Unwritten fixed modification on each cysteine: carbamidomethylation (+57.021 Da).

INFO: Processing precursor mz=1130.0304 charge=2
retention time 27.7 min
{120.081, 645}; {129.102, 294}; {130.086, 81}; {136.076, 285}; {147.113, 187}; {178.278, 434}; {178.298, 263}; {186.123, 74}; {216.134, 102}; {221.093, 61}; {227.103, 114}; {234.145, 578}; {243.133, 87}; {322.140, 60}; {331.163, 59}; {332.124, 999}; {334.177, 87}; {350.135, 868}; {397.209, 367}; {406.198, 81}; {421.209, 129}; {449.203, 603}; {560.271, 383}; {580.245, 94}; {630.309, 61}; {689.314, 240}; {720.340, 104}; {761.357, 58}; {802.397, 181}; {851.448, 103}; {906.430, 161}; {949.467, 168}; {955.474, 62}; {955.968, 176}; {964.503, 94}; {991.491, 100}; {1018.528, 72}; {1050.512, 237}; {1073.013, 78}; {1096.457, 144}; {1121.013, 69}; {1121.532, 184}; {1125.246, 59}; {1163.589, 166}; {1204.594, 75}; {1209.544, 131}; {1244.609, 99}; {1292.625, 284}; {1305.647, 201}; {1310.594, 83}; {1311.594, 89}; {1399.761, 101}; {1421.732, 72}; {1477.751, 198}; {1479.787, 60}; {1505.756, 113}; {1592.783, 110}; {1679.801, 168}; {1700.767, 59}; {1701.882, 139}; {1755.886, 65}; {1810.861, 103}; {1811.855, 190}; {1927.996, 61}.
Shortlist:
* DSFVMSDGKEITFLEYYSK: 0.99
Molecular formula: C103H151N21O34S; Precursor mass error: +0.4 ppm
Fragment assignments:
  120.081 immonium F
  129.102 y1-H2O
  130.086 y1-NH3
  136.076 immonium Y
  147.113 y1
  186.123 int. GK
  216.134 y2-H2O
  234.145 y2
  243.133 int. EI
  322.140 a3
  332.124 b3-H2O
  334.177 int. SFV
  350.135 b3
  397.209 y3
  406.198 int. LEY
  421.209 a4
  449.203 b4
  560.271 y4
  580.245 b5
  689.314 y5
  802.397 y6
  949.467 y7
  955.474 y16++
  1050.512 y8
  1096.457 b10
  1121.013 prec-H2O++
  1163.589 y9
  1209.544 b11
  1310.594 b12
  1311.594 b12 isotope
  1477.751 y12
  1592.783 y13
  1679.801 y14
  1810.861 y15
  1811.855 y15 isotope

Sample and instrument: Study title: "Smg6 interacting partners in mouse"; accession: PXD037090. The sample material stems from Mus musculus. The sample: material: chromatoid body from testis; genotype: control (Smg6 floxed, Ngn3-Cre negative); extract: DDX4 immunoprecipitation (chromatoid body isolation). Enzymatic digestion was performed using trypsin. Run on LTQ Orbitrap Elite, fragmented with HCD.